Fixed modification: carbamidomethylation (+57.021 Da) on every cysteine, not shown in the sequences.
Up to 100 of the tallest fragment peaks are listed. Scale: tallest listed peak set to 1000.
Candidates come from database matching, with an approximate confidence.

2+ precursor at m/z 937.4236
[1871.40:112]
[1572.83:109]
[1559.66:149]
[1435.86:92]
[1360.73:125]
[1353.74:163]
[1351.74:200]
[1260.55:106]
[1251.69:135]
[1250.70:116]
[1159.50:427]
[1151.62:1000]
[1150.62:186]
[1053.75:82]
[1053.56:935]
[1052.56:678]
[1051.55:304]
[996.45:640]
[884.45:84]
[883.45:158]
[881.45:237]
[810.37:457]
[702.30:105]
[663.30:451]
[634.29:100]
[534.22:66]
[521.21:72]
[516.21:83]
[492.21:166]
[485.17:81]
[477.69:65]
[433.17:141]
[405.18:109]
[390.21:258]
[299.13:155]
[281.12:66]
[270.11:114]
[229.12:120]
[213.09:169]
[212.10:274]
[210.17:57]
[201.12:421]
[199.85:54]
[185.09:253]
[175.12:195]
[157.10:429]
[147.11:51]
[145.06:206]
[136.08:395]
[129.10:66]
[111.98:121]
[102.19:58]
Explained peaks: [(175.12, "y1+"), (390.21, "y4+"), (663.30, "y7+"), (810.37, "y8+"), (996.45, "y9+"), (1159.50, "y10+"), (1260.55, "y11+"), (229.12, "b2+"), (201.12, "a2+"), (281.12, "int SPN-H2O"), (299.13, "int SPN"), (136.08, "immonium Y")]
Sequence: DISPNSTYWFGTDSAGR
Posterior probability: 0.99
Mods: none
Formula: C82H116N22O29
Calculated monoisotopic mass: 1872.8279 Da
Mass error: +2.6 ppm
Explained intensity: 32%
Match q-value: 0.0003
Order not shown by the fragments: D1-I2, S3-S6, G11-D13, S14-G16

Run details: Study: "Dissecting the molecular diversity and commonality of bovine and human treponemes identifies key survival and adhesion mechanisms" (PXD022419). Recorded for this sample: organism: Treponema pedis; material: cell pellet. enzyme=trypsin. MS used: Q Exactive.